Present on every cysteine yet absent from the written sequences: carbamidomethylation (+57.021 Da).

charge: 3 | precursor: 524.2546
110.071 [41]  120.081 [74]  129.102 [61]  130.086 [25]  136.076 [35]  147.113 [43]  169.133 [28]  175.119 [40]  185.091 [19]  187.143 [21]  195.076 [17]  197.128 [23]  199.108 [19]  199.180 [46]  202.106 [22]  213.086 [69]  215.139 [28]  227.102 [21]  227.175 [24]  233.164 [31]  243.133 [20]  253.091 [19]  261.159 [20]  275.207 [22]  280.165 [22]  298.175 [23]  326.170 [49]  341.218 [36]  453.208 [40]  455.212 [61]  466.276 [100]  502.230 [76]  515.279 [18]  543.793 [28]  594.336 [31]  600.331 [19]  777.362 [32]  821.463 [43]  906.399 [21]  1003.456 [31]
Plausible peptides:
#1 [+26.0157]-EGLELPEDEEEKK (0.90)
Modifications: an acetaldehyde adduct on the N-terminus | Theoretical neutral mass: 1569.7410 Da | Precursor error: +0.6 ppm | Backbone bonds with an ion: 8 of 12 | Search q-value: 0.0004 | Precursor neutral mass: 1569.742 Da | Order not shown by the fragments: E1-G2, D8-E11
Explained peaks:
110.071 [41] [?]  120.081 [74] [?]  129.102 [61] [y1-H2O]  130.086 [25] [y1-NH3]  136.076 [35] [?]  147.113 [43] [y1]  169.133 [28] [?]  175.119 [40] [?]  185.091 [19] [a2]  187.143 [21] [?]  195.076 [17] [b2-H2O]  197.128 [23] [?]  199.108 [19] [?]  199.180 [46] [?]  202.106 [22] [?]  213.086 [69] [b2]  215.139 [28] [?]  227.102 [21] [?]  227.175 [24] [?]  233.164 [31] [?]  243.133 [20] [?]  253.091 [19] [?]  261.159 [20] [?]  275.207 [22] [y2]  280.165 [22] [?]  298.175 [23] [a3]  326.170 [49] [b3]  341.218 [36] [?]  453.208 [40] [?]  455.212 [61] [b4]  466.276 [100] [?]  502.230 [76] [y8++]  515.279 [18] [y4-H2O]  543.793 [28] [?]  594.336 [31] [?]  600.331 [19] [?]  777.362 [32] [y6]  821.463 [43] [?]  906.399 [21] [y7]  1003.456 [31] [y8]

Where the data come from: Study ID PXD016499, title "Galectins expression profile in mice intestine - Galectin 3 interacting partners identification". The material is from Mus musculus. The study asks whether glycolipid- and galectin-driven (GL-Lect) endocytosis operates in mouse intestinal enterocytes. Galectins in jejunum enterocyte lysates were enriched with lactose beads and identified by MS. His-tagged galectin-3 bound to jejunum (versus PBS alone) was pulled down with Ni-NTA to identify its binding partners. Sample conditions: strain: C57BL/6; material: jejunum enterocytes. The proteins were cleaved with trypsin. Fragmentation was done with HCD.